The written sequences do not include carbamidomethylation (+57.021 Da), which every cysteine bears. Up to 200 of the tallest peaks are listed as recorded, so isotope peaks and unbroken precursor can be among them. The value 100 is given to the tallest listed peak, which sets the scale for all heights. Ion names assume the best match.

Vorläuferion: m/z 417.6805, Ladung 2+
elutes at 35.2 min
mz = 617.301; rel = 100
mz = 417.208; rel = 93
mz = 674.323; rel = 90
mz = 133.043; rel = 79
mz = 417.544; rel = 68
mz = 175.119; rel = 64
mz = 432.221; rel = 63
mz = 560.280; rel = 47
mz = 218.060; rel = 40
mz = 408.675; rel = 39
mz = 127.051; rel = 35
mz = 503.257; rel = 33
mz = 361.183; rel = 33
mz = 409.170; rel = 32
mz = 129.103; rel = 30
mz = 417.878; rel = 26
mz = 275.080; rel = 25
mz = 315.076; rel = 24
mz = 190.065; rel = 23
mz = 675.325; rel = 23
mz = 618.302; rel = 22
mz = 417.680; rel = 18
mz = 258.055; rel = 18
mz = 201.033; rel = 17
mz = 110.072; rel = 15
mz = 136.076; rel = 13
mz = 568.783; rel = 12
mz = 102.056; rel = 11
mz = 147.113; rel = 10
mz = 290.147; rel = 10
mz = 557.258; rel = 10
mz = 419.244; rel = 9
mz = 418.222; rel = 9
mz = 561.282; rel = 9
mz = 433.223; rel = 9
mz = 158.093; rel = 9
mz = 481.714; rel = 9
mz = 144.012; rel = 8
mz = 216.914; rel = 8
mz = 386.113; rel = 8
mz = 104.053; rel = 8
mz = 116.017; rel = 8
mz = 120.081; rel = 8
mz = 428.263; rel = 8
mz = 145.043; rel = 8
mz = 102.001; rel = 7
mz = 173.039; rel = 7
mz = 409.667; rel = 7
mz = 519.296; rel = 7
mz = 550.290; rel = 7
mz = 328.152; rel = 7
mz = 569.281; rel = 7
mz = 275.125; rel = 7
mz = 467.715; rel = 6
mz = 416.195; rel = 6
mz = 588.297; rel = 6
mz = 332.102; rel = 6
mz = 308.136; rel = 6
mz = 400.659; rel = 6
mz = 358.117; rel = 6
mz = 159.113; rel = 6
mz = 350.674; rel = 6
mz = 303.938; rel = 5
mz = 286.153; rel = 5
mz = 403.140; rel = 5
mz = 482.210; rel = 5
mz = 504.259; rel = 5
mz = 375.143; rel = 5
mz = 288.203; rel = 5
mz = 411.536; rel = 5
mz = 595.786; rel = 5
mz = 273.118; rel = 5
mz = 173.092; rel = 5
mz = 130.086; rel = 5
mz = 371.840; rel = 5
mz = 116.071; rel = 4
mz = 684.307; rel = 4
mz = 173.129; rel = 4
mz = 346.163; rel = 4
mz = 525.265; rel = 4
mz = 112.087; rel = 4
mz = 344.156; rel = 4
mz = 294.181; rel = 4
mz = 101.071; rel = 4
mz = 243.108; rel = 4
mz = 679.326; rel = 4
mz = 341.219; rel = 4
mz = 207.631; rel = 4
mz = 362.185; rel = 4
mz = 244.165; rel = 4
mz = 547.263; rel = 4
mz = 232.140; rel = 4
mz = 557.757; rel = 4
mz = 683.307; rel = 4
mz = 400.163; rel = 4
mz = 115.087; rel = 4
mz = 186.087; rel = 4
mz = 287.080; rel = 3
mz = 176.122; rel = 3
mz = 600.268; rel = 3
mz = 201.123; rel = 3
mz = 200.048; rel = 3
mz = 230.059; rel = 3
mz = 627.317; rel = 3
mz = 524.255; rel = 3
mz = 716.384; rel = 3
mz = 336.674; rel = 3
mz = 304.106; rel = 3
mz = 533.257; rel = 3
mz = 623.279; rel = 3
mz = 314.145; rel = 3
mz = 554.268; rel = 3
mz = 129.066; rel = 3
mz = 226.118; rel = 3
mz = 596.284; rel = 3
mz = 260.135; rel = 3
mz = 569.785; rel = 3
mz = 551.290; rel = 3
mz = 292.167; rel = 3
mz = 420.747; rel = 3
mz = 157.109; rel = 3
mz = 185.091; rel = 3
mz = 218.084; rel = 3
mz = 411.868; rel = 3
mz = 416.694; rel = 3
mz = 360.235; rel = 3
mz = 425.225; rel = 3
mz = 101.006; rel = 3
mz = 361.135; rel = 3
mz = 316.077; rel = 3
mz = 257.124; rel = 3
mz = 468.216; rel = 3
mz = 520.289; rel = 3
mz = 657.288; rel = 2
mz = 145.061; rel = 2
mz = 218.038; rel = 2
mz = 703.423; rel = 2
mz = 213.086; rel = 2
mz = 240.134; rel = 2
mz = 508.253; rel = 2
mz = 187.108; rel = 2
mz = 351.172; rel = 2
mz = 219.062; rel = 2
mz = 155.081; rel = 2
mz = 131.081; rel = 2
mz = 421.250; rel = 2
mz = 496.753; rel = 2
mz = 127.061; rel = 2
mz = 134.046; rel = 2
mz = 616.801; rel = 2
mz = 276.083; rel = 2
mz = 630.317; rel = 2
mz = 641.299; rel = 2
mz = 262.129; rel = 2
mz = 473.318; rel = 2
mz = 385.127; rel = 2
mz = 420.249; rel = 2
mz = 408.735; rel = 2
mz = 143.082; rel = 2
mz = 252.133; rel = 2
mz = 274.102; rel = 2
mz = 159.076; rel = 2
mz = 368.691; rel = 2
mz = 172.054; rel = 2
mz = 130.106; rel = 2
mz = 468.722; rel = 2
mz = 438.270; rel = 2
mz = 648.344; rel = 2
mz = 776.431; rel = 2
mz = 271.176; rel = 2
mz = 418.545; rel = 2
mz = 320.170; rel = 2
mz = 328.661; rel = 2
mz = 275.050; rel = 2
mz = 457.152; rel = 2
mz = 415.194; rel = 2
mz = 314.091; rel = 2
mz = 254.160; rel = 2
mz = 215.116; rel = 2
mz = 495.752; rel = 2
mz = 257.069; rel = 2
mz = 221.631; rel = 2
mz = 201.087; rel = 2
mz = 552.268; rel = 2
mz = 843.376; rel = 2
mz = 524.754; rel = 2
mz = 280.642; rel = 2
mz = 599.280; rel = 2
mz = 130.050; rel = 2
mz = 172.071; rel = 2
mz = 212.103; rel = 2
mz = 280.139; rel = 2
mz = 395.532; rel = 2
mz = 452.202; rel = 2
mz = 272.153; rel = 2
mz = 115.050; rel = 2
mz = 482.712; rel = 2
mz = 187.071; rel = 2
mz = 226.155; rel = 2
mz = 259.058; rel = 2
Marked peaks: 175.119 y1 +R, 290.147 y2 +D, 503.257 y4 +VN, 252.133 y4^2, 617.301 y5 +N, 218.060 b2 +GC, 332.102 b3 +N, 157.109 y1-H2O, 158.093 y1-NH3, 273.118 y2-NH3, 200.048 b2-H2O, 314.091 b3-H2O, 315.076 b3-NH3, 190.065 a2, 304.106 a3, 408.675 precursor-H2O^2, 409.170 precursor-NH3^2, 417.680 precursor^2, 112.087 immonium R-NH3, 133.043 immonium C(cam), 134.046 immonium C(cam) iso1, 176.122 y1 iso1, 219.062 b2 iso1, 316.077 b3-NH3 iso1, 409.667 precursor-NH3^2 iso1, 504.259 y4 iso1, 618.302 y5 iso1
Rank 1: GCNVNDR (55%)
Precursor neutral mass: 833.346 Da

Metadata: The sample material stems from Mus musculus. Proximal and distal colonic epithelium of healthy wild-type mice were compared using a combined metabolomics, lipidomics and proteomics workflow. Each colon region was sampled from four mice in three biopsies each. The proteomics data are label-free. The sample: genotype: wild type; health: healthy. Enzyme: trypsin. Run on Q Exactive HF-X, fragmented with HCD.